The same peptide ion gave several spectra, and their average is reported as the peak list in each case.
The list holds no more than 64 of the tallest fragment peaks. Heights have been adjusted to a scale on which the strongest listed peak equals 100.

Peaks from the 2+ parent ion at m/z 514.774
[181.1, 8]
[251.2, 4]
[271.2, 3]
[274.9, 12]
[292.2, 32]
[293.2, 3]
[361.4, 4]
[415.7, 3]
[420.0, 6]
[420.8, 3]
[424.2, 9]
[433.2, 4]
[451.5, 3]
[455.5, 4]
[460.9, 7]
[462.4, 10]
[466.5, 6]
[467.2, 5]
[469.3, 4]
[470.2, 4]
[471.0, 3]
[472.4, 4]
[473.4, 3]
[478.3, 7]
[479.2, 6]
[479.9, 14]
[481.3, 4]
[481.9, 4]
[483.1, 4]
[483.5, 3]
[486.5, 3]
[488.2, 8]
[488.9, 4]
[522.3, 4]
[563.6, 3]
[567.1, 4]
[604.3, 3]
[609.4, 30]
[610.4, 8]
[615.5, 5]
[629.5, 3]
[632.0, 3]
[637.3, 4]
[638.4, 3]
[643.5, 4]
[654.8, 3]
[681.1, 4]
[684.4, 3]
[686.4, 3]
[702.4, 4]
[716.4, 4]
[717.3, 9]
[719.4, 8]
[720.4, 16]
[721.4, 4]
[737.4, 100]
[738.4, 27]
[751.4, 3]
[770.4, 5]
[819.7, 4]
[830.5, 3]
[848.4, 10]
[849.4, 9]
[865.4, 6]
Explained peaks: y(6) 737.4, b(2) 292.2, y(5) 609.4, y(6) isotope 738.4, y(6)-NH3 720.4, y(4) 462.4, y(7)-NH3 848.4, y(7)-H2O++ 424.2, y(5) isotope 610.4, y(6)-H2O 719.4, y(6)-NH3 isotope 721.4, y(3) 361.4, b(6)-H2O 751.4
Call: YQQFTTLK
Match confidence: 0.99
Mods: none; Protein: Probable ubiquitin carboxyl-terminal hydrolase 12 (ubp12, O60079); Protein positions: 645-652; Organism: Schizosaccharomyces pombe

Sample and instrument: This one is from Schizosaccharomyces pombe. Fragmented by CID. MS2 resolution: low (0.5 m/z tolerance).